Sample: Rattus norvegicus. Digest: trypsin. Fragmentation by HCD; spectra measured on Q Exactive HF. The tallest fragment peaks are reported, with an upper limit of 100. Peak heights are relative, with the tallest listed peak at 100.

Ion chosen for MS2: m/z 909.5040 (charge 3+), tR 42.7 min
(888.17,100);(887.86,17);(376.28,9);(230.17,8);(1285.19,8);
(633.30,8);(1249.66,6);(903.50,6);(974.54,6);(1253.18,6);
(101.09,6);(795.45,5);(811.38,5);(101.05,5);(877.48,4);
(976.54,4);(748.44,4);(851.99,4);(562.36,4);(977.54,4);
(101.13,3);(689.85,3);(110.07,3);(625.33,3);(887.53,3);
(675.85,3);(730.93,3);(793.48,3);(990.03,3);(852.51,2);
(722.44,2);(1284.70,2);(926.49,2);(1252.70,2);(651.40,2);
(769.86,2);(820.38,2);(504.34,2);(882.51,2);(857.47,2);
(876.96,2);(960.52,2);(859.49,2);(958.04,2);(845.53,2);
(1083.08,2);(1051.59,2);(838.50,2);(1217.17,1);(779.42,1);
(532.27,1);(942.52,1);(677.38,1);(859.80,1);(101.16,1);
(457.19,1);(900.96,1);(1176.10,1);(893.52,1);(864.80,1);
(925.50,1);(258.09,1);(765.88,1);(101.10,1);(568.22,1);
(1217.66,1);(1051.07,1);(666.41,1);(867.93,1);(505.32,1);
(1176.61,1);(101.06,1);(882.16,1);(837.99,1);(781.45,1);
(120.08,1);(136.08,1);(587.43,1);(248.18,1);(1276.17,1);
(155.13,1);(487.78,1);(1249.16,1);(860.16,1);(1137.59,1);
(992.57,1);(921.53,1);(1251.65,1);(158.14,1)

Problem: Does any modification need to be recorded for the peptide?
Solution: Yes; a TMT 6/10/11-plex tag on the N-terminus, a TMT 6/10/11-plex tag on K1, a TMT 6/10/11-plex tag on K5, oxidation on M9 and a TMT 6/10/11-plex tag on K13.

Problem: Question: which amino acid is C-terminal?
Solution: K, that is, lysine.

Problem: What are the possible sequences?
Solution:
- (tmt)-K(tmt)EEEK(tmt)EELM(ox)EWWK(tmt) - very high, 99%

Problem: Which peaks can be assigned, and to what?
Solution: 230.17 cleaved tag, 376.28 y1, 487.78 b4++, 562.36 y2, 587.43 b1, 666.41 b5++, 730.93 b6++, 748.44 y3, 795.45 b7++, 845.53 b3, 851.99 b8++, 876.96 y9++, 877.48 y4, 888.17 precursor-CH4SO+++, 903.50 precursor-H2O+++, 925.50 b9++, 974.54 b4, 990.03 b10++, 1083.08 b11++, 1137.59 y6, 1176.10 b12++

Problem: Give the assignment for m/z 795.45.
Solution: Peak at m/z 795.45, assigned b7++: the first 7 residues (KEEEKEE), charge 2+.

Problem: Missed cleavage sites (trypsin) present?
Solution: Yes; the enzyme missed 2, after K1 and K5.

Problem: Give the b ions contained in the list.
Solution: b1, b3, b4, b5, b6, b7, b8, b9, b10, b11 and b12.

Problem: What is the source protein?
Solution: Carboxypeptidase E (Cpe, P15087), residues 456 to 468.